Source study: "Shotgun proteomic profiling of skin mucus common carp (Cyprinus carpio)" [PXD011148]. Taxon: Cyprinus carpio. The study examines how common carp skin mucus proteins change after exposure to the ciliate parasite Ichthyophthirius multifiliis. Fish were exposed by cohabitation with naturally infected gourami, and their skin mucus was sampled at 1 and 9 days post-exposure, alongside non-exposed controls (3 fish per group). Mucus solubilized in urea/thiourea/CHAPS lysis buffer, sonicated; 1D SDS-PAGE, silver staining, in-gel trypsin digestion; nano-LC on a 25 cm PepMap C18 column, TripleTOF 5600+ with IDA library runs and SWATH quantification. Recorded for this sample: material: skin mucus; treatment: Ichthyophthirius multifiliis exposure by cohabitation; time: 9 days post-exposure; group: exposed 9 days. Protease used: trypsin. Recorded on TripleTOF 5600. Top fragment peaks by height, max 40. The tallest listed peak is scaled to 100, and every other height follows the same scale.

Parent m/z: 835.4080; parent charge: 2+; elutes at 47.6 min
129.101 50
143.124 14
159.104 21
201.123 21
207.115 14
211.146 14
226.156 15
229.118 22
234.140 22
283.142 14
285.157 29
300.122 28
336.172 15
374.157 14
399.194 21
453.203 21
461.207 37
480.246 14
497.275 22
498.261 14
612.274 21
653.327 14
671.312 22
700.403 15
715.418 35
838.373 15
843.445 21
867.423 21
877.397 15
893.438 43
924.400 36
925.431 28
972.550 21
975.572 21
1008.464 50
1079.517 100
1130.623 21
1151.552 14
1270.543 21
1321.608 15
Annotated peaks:
ion	m/z
y3 +YDR	453.203
y7	893.438
y8 +D	1008.464
y9 +A	1079.517
b2 +DL	229.118
a2	201.123
Peptide: DLSFKADQALQYDR (0.90)
Monoisotopic mass: 1668.8107 Da
Intensity explained: 27%
Measured neutral mass: 1668.801 Da